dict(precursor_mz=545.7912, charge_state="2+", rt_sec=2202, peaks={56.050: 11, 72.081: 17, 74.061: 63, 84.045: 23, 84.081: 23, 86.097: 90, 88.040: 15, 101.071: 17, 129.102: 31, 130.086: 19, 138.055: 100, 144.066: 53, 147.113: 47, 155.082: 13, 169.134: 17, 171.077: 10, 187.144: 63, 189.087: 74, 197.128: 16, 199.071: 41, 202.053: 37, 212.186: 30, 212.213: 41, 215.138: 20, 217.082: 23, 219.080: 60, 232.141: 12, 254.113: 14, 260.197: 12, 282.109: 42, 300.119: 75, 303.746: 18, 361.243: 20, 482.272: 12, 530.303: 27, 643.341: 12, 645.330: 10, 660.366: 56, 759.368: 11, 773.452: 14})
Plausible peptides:
- DTTLNGQTIK (prob. 0.99)
Modifications: none; Molecular formula: C45H79N13O18; Calculated monoisotopic mass: 1089.5666 Da; Share of listed intensity explained: 51%; Observed mass: 1089.568 Da
Peak annotations:
m/z 74.06: imm. T
m/z 84.05: imm. Q-NH3
m/z 84.08: imm. K-NH3
m/z 86.10: imm. L/I
m/z 88.04: a1
m/z 101.07: imm. Q
m/z 129.10: y1-H2O
m/z 130.09: y1-NH3
m/z 147.11: y1
m/z 189.09: a2
m/z 199.07: b2-H2O
m/z 217.08: b2
m/z 260.20: y2
m/z 300.12: b3-H2O
m/z 361.24: y3
m/z 643.34: y6-NH3
m/z 660.37: y6
m/z 773.45: y7

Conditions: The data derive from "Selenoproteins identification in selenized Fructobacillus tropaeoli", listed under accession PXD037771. The sample analysed here came from Fructobacillus tropaeoli. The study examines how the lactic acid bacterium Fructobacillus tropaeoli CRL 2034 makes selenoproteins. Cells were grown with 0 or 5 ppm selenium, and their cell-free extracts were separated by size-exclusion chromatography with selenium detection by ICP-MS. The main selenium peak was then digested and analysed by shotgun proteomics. Conditions of this sample: strain: CRL 2034; material: cell-free extract; medium: MRSf; time: 24 h growth; extract: size-exclusion chromatography selenium peak fraction, trypsin digest. Digestion enzyme: trypsin. Acquisition details: instrument Q Exactive HF, fragmentation HCD.